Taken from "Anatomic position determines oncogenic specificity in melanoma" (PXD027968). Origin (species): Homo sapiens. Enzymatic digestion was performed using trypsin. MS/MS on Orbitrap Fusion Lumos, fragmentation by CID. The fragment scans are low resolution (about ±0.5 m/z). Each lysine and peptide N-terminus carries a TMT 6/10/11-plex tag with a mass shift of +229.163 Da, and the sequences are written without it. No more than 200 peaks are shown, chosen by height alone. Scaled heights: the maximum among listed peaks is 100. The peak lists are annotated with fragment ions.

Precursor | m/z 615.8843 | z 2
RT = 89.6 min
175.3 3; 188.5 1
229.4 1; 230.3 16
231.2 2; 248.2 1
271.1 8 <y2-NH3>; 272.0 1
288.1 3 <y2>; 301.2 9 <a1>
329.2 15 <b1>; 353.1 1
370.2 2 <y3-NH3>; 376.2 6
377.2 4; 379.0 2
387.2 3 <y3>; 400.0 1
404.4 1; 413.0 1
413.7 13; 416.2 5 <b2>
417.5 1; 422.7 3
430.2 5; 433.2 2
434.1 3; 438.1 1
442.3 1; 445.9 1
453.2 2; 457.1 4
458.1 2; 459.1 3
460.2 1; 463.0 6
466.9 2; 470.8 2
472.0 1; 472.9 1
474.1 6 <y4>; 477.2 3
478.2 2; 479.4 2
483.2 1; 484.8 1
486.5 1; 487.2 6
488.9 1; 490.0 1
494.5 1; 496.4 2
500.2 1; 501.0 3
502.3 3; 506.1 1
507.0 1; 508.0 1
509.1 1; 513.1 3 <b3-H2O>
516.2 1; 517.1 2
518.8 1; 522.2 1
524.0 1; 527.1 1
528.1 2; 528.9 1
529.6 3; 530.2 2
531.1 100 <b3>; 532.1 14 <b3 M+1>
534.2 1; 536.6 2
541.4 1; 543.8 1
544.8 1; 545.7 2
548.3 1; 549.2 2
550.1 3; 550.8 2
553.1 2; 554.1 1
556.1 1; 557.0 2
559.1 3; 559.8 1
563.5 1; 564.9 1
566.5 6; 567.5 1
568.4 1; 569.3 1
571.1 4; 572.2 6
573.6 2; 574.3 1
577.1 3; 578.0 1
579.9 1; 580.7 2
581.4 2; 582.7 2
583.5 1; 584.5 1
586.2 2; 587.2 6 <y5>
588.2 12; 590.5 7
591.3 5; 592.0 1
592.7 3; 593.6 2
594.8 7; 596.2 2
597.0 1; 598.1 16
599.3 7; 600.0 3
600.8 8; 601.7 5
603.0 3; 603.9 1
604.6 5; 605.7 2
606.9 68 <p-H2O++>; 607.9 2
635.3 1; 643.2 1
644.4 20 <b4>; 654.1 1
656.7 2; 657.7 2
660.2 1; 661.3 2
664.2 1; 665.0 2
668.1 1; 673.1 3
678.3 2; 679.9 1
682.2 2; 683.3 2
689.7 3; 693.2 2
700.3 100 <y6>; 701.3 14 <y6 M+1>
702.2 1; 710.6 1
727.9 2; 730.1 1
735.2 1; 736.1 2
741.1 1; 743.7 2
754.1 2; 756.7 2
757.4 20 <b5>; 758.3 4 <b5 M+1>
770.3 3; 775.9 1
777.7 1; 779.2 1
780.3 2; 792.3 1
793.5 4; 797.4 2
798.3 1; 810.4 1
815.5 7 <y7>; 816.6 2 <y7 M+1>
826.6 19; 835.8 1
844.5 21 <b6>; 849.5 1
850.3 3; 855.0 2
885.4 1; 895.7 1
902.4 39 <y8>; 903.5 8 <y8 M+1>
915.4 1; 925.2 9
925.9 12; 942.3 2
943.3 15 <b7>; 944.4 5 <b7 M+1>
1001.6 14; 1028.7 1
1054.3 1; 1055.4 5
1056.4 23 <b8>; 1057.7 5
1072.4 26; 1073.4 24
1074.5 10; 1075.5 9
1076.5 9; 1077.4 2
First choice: VSDLISVLR
Match confidence: 0.99
PTMs: only the fixed ones | Chemical formula: C52[13C]4H100N13[15N]O16 | Calculated mass: 1229.7546 Da | Precursor mass error: -0.5 ppm | Intensity explained: 50% | Order taken from the database: none